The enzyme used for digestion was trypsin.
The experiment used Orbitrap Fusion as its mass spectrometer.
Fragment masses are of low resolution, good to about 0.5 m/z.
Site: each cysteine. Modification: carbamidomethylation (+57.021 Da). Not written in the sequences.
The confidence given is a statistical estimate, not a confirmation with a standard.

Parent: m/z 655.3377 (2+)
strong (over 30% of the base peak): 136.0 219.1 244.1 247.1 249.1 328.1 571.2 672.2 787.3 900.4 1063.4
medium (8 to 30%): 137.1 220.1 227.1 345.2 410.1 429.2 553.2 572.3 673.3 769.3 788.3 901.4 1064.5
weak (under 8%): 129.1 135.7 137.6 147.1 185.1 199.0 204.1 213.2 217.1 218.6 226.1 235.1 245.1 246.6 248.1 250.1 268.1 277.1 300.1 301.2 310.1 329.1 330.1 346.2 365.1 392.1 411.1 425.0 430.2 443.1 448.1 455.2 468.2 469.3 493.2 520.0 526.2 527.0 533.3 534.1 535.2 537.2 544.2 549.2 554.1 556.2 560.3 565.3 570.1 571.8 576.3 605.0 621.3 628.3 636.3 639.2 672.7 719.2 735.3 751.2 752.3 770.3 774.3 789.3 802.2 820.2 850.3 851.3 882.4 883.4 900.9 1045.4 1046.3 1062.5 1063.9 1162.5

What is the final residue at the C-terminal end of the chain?
Lysine, i.e. K.

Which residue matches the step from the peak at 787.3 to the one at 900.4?
Observed difference: 113.1. Matching residue: leucine or isoleucine (L/I). Residue mass: 113.1.

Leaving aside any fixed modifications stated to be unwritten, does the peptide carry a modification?
Negative.

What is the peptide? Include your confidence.
FVYIDTPETPK
Probability correct: 99%

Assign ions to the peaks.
[(219.1, "a2"), (787.3, "y7"), (571.2, "y5"), (1063.4, "y9"), (136.0, "immonium Y"), (247.1, "b2"), (672.2, "y6"), (244.1, "y2"), (900.4, "y8"), (345.2, "y3"), (410.1, "b3"), (788.3, "y7 isotope"), (769.3, "y7-H2O"), (227.1, "y2-NH3"), (553.2, "y5-H2O"), (392.1, "b3-H2O"), (1045.4, "y9-H2O"), (226.1, "y2-H2O"), (147.1, "y1"), (411.1, "b3 isotope"), (882.4, "y8-H2O"), (1162.5, "y10")]

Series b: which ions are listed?
b2 and b3.